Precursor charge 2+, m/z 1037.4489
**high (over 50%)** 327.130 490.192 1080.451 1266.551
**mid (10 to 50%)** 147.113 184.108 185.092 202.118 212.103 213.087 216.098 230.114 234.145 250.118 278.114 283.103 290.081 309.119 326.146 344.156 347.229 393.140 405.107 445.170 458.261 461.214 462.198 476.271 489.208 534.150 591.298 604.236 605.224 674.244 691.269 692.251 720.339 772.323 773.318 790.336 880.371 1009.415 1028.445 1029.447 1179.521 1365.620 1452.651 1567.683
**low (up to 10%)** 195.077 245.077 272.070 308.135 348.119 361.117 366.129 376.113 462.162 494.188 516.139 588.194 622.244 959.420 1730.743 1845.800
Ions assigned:
147.11	y1
234.15	y2
347.23	y3
476.27	y4
591.30	y5
720.34	y6
880.37	y7
1009.42	y8
1080.45	y9
1179.52	y10
1266.55	y11
1365.62	y12
1452.65	y13
1567.68	y14
1730.74	y15
230.11	b2
344.16	b3
622.24	b5
458.26	y4-H2O
212.10	b2-H2O
213.09	b2-NH3
326.15	b3-H2O
327.13	b3-NH3
489.21	b4-H2O
490.19	b4-NH3
604.24	b5-H2O
605.22	b5-NH3
691.27	b6-H2O
692.25	b6-NH3
790.34	b7-H2O
202.12	a2
1028.45	parent-H2O++
216.10	int TN
245.08	int ED
250.12	int NY-CO
272.07	int EC(cam)-H2O
278.11	int NY
290.08	int EC(cam)
348.12	int YDS-H2O
361.12	int AEC(cam)
366.13	int YDS
393.14	int NYD
405.11	int C(cam)ED
494.19	int TNYD
534.15	int EC(cam)ED
Peptide: QTNYDSVSVAEC(cam)EDELSK, firm
Mods: carbamidomethylation on C12
Calculated monoisotopic mass: 2072.8844 Da
Protein: Phospho-2-dehydro-3-deoxyheptonate aldolase (aroF, B6EGC3)
Residues: 239-256

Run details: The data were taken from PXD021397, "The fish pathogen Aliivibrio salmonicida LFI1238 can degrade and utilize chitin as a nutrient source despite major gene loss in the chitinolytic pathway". Sample from Aliivibrio salmonicida LFI1238. Conditions of this sample: strain: LFI1238; medium: minimal medium with 1% beta-chitin as sole carbon source; time: mid-exponential phase. Digestion: trypsin. Mass spectrometer: Q Exactive. Fragmentation method: HCD.